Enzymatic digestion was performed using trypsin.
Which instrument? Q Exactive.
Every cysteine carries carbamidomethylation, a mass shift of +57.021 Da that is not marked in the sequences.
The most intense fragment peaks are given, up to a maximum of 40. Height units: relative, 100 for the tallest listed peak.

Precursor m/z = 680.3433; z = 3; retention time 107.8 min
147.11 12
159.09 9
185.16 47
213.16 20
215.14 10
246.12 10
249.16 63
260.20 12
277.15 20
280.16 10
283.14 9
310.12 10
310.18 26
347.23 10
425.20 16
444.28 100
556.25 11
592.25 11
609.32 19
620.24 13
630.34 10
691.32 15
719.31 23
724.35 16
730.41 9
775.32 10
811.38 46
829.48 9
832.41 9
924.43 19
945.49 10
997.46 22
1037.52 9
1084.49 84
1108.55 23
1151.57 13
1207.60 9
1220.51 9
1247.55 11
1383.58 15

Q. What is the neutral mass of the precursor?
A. 2038.008 Da, found by subtracting 1.00728 from the m/z and multiplying the difference by 3.

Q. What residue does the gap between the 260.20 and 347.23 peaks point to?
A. Difference 87.03, in line with serine (S) (residue mass 87.03).

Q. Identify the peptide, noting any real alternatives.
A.
1. VLYFGDHVYSDLADPSLK	confident

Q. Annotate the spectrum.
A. 147.11 is y1 | 185.16 is a2 | 213.16 is b2 | 260.20 is y2 | 310.12 is int(GDH) | 347.23 is y3 | 444.28 is y4 | 630.34 is y6 | 832.41 is b7 | 945.49 is y9 | 1108.55 is y10

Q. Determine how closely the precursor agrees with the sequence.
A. The m/z should be 680.3422 in theory, so the error is +1.6 ppm.